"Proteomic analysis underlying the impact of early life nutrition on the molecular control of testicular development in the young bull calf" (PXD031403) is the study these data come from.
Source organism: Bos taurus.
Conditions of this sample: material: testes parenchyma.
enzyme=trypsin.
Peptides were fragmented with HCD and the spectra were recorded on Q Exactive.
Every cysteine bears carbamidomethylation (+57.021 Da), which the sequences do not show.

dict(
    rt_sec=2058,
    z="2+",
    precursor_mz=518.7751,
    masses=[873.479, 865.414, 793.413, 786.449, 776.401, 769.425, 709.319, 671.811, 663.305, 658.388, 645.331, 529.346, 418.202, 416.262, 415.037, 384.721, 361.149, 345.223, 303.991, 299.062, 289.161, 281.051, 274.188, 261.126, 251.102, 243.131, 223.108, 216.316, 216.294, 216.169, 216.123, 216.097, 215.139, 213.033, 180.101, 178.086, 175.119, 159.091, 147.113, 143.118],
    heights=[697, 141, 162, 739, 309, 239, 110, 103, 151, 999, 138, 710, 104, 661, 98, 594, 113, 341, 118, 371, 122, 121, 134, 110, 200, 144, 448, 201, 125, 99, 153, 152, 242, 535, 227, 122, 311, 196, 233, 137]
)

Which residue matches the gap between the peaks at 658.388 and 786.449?
The peaks are 128.061 apart, matching glutamine (Q) with residue mass 128.059.

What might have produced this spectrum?
- YSQELAAVR | 99%

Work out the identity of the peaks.
ion	m/z
y6	658.388
y7	786.449
y5	529.346
y8	873.479
y4	416.262
y7-H2O^2	384.721
a2	223.108
y3	345.223
y1	175.119
y7-NH3	769.425
b2	251.102
int SQ	216.097
y2	274.188
b3-H2O	361.149

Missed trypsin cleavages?
There are none.

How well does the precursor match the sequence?
The calculated m/z equals 518.7747; accordingly, the error equals +0.7 ppm.

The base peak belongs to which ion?
m/z 658.388 = y6; the last 6 residues (ELAAVR), charge 1+.

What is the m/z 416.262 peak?
The peak at m/z 416.262 is y4: the last 4 residues (AAVR), charge 1+.